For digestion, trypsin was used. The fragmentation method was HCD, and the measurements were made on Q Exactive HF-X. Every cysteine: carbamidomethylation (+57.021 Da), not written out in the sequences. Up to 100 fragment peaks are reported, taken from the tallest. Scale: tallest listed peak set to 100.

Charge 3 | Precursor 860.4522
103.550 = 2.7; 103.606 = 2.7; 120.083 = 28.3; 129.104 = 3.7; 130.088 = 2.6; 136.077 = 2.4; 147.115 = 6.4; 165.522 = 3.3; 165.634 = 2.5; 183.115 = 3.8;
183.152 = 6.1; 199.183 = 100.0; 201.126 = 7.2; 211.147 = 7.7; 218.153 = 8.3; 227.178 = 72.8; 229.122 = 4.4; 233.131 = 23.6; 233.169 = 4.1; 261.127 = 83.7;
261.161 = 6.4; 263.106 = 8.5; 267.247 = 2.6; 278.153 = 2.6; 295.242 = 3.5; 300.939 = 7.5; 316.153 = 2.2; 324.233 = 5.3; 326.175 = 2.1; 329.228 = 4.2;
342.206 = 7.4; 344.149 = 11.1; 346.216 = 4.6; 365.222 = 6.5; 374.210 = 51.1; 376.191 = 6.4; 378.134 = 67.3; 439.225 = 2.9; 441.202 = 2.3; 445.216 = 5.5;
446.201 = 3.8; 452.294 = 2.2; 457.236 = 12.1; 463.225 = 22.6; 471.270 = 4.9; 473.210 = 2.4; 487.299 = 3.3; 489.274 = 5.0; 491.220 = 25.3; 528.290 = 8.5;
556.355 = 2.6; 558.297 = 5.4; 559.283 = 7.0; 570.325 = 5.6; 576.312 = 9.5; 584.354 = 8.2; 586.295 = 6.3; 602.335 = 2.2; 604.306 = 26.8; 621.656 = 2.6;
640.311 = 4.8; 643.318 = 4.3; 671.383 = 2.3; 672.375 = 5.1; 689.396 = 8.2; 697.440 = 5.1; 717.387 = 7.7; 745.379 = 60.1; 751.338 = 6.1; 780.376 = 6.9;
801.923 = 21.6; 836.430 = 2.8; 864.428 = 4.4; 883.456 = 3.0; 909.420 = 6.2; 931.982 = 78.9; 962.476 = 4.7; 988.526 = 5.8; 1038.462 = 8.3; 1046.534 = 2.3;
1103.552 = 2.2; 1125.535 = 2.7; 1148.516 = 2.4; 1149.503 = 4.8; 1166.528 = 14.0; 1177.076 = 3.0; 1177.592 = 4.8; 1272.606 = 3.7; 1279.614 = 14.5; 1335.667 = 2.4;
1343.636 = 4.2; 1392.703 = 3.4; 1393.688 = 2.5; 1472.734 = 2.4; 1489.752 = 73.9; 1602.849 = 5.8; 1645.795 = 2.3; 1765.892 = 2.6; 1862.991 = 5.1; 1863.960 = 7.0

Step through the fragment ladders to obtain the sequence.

The precursor is at m/z 860.4522, its charge is 3+, and its neutral mass is 2578.335 Da.

In the y series, reading runs from the C-terminus and begins at water plus a proton (19.018):
y1 147.115: +128.097 = K
y2 218.153: +71.038 = A
y3 365.222: +147.069 = F
y4 528.290: +163.068 = Y
y5 643.318: +115.028 = D
y6 780.376: +137.058 = H
y7 909.420: +129.044 = E
y8 1038.462: +129.042 = E
y9 1166.528: +128.066 = Q
y10 1279.614: +113.086 = L/I
y11 1392.703: +113.089 = L/I
y12 1489.752: +97.049 = P
y13 1602.849: +113.097 = L/I
Remainder from the last y ion to MH+: 976.49 = residues not identified by this step

b series | from N-terminus | start H+ (1.007):
b2 227.178: +226.171 = possibly L/I + L/I
b4 489.274: +262.096 = a gap that could be D + F, or M + M
b5 604.306: +115.032 = D
b6 717.387: +113.081 = L/I

Across the two ladders, b 717.387 to the complement of y 1602.849: 260.11 = a gap that could be L/I + M(+15.99), or P + Y

So far the sequence reads <gap 226.171><gap 262.096>DL<gap 260.11>LPLLQEEHDYFAK, with masses in place of the unread parts. Any L could be I.

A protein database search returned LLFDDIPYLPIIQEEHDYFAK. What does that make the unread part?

226.171 = LL (calculated 226.168)
262.096 = FD (calculated 262.095)
260.11 = PY (calculated 260.116)
The peptide's calculated mass is 2578.300 Da.

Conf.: 99%
Assigned peaks:
imm. F: 120.083
y1-H2O: 129.104
y1-NH3: 130.088
imm. Y: 136.077
y1: 147.115
y3++: 183.115
internal IP-CO: 183.152
a2: 199.183
y2-NH3: 201.126
internal IP: 211.147
y2: 218.153
b2: 227.178
internal DI: 229.122
internal PY-CO: 233.131
internal LF-CO: 233.169
internal PY: 261.127
internal LF: 261.161
internal FD: 263.106
internal LPI: 324.233
internal DIP: 326.175
internal DDI: 344.149
y3: 365.222
internal IPY: 374.210
internal LFD: 376.191
internal FDD: 378.134
internal DDIP: 441.202
internal PIIQ: 452.294
b4-H2O: 471.270
internal IPYL: 487.299
b4: 489.274
internal LFDD: 491.220
y4: 528.290
a5: 576.312
internal PYLPI: 584.354
b5-H2O: 586.295
b5: 604.306
y10++: 640.311
y5: 643.318
a6: 689.396
internal PYLPII: 697.440
b6: 717.387
y12++: 745.379
y6: 780.376
y13++: 801.923
y14++: 883.456
y7: 909.420
y15++: 931.982
y16++: 988.526
y8: 1038.462
y18++: 1103.552
y9-H2O: 1148.516
y9-NH3: 1149.503
y9: 1166.528
y19++: 1177.076
y10: 1279.614
y11: 1392.703
y12-NH3: 1472.734
y12: 1489.752
y13: 1602.849
y14: 1765.892